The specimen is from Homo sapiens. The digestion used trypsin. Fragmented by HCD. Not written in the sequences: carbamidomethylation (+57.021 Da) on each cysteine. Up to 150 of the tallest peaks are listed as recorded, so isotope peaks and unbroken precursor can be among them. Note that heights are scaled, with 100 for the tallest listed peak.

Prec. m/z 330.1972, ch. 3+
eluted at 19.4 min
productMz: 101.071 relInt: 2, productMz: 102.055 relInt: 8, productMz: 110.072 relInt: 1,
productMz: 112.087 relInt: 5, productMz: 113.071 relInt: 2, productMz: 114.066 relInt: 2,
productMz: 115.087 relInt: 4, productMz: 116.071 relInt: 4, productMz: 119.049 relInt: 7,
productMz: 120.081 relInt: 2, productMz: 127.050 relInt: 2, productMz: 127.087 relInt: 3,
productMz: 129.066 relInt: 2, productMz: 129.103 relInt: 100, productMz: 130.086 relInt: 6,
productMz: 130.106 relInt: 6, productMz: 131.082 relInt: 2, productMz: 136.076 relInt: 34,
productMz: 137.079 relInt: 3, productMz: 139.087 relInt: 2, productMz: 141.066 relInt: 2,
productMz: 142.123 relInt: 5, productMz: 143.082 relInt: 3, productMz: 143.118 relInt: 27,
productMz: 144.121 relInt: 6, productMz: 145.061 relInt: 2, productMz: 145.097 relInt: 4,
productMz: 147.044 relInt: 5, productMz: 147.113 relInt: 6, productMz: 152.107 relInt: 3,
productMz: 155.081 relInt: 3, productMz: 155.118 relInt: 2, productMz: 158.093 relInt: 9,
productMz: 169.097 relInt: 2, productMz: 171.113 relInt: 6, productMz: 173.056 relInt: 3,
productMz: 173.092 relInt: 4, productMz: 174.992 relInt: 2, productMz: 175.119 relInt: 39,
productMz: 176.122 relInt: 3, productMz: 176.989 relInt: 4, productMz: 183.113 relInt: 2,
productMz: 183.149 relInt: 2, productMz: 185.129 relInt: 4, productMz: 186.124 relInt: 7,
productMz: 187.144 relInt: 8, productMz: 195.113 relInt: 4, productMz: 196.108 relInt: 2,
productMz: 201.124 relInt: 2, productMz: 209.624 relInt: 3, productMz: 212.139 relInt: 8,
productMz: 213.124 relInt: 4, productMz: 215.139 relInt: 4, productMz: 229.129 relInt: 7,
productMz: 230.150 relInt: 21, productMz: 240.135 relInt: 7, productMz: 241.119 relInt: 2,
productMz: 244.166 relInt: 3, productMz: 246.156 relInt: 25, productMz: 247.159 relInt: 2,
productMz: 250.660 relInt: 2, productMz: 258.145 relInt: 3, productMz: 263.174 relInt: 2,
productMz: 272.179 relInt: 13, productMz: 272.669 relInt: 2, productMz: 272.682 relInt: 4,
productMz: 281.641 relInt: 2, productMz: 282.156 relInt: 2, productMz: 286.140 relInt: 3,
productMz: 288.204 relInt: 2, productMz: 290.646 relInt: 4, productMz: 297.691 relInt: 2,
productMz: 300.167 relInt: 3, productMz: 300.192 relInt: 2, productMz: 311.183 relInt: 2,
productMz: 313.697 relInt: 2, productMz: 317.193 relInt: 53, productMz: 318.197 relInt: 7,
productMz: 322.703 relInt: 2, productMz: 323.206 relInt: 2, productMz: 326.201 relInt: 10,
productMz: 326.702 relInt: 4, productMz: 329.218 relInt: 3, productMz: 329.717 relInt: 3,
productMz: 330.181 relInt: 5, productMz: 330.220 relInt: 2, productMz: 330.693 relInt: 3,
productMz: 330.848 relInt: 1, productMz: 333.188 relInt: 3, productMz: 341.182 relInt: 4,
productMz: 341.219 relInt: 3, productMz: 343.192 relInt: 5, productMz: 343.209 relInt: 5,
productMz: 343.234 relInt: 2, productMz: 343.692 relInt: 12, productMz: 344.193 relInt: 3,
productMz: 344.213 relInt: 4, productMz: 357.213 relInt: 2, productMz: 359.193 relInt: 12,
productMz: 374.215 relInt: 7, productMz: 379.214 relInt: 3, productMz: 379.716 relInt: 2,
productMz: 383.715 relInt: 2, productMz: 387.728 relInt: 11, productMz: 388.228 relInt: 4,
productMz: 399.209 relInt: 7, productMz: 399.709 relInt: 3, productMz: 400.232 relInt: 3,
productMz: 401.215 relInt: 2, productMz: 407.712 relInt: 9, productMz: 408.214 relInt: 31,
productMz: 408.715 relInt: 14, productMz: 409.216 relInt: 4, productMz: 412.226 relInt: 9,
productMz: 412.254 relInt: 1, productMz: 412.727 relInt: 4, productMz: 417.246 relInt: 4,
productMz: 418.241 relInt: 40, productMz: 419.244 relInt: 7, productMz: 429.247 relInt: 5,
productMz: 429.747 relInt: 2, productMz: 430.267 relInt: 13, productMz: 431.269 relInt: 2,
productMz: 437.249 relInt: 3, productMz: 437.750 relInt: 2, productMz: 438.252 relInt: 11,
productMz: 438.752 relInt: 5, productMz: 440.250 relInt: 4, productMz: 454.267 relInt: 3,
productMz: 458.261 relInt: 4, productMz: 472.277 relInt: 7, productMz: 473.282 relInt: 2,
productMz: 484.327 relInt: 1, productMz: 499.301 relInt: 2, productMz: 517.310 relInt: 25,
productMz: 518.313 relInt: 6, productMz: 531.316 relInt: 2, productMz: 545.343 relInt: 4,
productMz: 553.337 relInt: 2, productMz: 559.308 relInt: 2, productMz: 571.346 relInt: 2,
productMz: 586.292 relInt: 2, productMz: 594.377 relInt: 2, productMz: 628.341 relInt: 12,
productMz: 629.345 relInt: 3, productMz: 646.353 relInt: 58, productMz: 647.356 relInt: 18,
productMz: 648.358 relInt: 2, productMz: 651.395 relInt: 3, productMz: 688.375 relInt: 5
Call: LTKEVTAAR
Estimated probability: 99%
Modifications: none
Theoretical neutral mass: 987.5713 Da
Mass error: -1.5 ppm
Bond coverage: 8 of 8
Precursor neutral mass: 987.570 Da
Residues the ladder does not order: none
Peak assignments: 102.06 Imm-E, 112.09 Imm-R-NH3, 158.09 y1-NH3, 175.12 y1, 176.12 y1 isotope, 187.14 a2, 209.62 y4^2+, 215.14 b2, 229.13 y2-NH3, 246.16 y2, 247.16 y2 isotope, 300.17 y3-NH3, 317.19 y3, 318.20 y3 isotope, 341.18 int TKE-H2O, 343.23 b3, 357.21 int KEV, 359.19 int TKE, 379.21 y7-NH3^2+, 379.72 y7-NH3^2+ isotope, 387.73 y7^2+, 388.23 y7^2+ isotope, 400.23 y4-H2O, 401.22 y4-NH3, 418.24 y4, 419.24 y4 isotope, 429.25 y8-H2O^2+, 429.75 y8-H2O^2+ isotope, 438.25 y8^2+, 438.75 y8^2+ isotope, 454.27 b4-H2O, 458.26 int TKEV, 472.28 b4, 473.28 b4 isotope, 499.30 y5-H2O, 517.31 y5, 518.31 y5 isotope, 553.34 b5-H2O, 571.35 b5, 628.34 y6-H2O, 629.35 y6-H2O isotope, 646.35 y6, 647.36 y6 isotope, 648.36 y6 2nd isotope